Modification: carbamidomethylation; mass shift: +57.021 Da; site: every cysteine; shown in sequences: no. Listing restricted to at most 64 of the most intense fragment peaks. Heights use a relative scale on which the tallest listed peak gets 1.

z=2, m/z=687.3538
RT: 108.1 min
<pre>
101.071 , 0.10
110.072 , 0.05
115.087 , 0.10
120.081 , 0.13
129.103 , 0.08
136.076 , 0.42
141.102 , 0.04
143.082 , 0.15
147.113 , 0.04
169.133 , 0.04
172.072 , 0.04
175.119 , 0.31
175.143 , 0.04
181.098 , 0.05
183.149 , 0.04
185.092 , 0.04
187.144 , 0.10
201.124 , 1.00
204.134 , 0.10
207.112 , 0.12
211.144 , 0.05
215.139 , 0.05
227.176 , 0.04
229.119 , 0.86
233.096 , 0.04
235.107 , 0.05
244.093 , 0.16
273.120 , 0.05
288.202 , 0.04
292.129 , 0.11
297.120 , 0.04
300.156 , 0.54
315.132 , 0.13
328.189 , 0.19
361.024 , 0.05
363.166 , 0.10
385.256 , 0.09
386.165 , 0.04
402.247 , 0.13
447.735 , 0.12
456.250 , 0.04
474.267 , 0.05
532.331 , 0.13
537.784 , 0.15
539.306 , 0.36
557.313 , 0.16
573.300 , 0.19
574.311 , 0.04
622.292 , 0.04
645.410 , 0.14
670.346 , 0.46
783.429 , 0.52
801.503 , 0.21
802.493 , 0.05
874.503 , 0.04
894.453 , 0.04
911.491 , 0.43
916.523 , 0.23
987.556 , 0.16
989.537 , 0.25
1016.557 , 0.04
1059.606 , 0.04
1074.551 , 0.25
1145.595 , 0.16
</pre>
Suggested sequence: DIAYQLMHNIR
P(correct): 99%
Lower-ranked matches: n/a
Modified residues: none
Formula: C60H96N18O17S
Monoisotopic mass: 1372.6922 Da
Precursor error: +0.6 ppm
Cleavages seen: 9 of 10
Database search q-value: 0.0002
Taxon: Homo sapiens
Neutral mass: 1372.693 Da
Assigned peaks: 175.119 = y1 | 288.202 = y2 | 402.247 = y3 | 539.306 = y4 | 670.346 = y5 | 783.429 = y6 | 911.491 = y7 | 456.250 = y7^2 | 1074.551 = y8 | 537.784 = y8^2 | 1145.595 = y9 | 573.300 = y9^2 | 229.119 = b2 | 300.156 = b3 | 447.735 = y7-17^2 | 201.124 = a2 | 207.112 = int AY-28 | 235.107 = int AY | 292.129 = int YQ | 363.166 = int AYQ | 101.071 = immonium Q | 110.072 = immonium H | 136.076 = immonium Y

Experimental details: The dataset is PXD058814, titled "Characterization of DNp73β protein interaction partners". Origin (species): Homo sapiens. The protease used was trypsin. Mass spectrometer: Q Exactive HF. Fragmentation method: HCD.